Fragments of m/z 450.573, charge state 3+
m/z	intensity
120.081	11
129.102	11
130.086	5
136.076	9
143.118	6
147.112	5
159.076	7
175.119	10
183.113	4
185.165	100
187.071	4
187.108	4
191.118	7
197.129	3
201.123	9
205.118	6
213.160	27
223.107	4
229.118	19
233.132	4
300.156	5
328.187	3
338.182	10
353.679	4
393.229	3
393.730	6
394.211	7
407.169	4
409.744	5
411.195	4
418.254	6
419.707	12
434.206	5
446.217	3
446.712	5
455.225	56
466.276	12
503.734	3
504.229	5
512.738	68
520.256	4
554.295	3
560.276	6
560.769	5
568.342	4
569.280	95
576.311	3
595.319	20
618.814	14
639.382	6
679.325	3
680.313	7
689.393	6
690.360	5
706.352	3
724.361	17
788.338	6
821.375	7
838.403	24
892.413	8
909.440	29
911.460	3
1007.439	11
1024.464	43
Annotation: 175.119 y1+, 338.182 y2+, 466.276 y3+, 595.319 y4+, 724.361 y5+, 838.403 y6+, 419.707 y6++, 909.440 y7+, 455.225 y7++, 1024.464 y8+, 512.738 y8++, 569.280 y9++, 618.814 y10++, 213.160 b2+, 706.352 y5-H2O+, 353.679 y5-H2O++, 821.375 y6-NH3+, 411.195 y6-NH3++, 892.413 y7-NH3+, 446.217 y7-H2O++, 446.712 y7-NH3++, 1007.439 y8-NH3+, 503.734 y8-H2O++, 504.229 y8-NH3++, 560.276 y9-H2O++, 560.769 y9-NH3++, 185.165 a2+, 159.076 DA-CO internal, 187.071 DA internal, 201.123 ID-CO internal, 229.118 ID internal, 300.156 IDA internal, 328.187 VID internal, 136.076 Imm-Y
First choice: LVIDANEEKYR
Confidence in the match: 0.99
Elemental formula: C59H96N16O20 | Calculated mass: 1348.6987 Da | Backbone bonds with an ion: 10 of 10 | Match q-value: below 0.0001 | Precursor neutral mass: 1348.697 Da | Stretches of unproven order: none

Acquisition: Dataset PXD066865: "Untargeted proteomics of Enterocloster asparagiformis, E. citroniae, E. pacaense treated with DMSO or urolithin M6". The sample: material: cell lysate; treatment: vehicle (DMSO); time: 4 h. Peptides were generated by digestion with trypsin. MS instrument: Orbitrap Fusion.